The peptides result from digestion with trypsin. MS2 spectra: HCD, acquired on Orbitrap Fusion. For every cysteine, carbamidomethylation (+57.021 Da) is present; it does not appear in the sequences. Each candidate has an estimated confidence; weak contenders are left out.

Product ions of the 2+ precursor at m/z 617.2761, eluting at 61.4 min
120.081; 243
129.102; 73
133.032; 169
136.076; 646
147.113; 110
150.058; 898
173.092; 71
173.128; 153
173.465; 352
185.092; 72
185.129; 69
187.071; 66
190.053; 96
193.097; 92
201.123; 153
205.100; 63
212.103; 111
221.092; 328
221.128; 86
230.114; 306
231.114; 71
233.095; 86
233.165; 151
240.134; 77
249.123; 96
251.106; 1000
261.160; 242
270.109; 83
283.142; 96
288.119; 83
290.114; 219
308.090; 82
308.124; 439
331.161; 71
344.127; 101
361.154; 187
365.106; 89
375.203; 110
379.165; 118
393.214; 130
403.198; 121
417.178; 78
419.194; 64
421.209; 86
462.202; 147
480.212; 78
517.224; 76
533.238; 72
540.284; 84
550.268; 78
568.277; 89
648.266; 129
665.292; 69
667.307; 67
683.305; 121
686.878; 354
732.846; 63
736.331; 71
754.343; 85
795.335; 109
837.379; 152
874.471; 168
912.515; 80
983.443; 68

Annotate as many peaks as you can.
120.081: immonium F; 136.076: immonium Y; 150.058: y1+; 173.092: AT internal; 173.128: SL-CO internal; 187.071: DA internal; 193.097: a2+; 201.123: SL internal; 212.103: TQ-H2O internal; 221.092: b2+; 230.114: TQ internal; 233.095: y2-H2O+; 233.165: LF-CO internal; 251.106: y2+; 261.160: LF internal; 270.109: DAT-H2O internal; 288.119: DAT internal; 290.114: b3-H2O+; 308.124: b3+; 331.161: TQT internal; 361.154: y3-H2O+; 379.165: y3+; 393.214: a4+; 403.198: b4-H2O+; 421.209: b4+; 462.202: y4-H2O+; 480.212: y4+; 533.238: y5-H2O+; 540.284: a5+; 550.268: b5-H2O+; 568.277: b5+; 648.266: y6-H2O+; 665.292: b6-H2O+; 683.305: b6+; 736.331: b7-H2O+; 754.343: b7+; 795.335: y7-H2O+; 837.379: b8-H2O+; 983.443: b9+

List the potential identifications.
YGSLFDATQTM
How sure: almost certain
Other possibilities: nothing close

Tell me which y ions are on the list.
y1, y2, y3 and y4.

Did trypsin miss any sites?
It has none.

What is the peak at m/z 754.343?
You are looking at b7+ at m/z 754.343, which corresponds to the first 7 residues (YGSLFDA), charge 1+.

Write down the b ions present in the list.
b2, b3, b4, b5, b6, b7 and b9.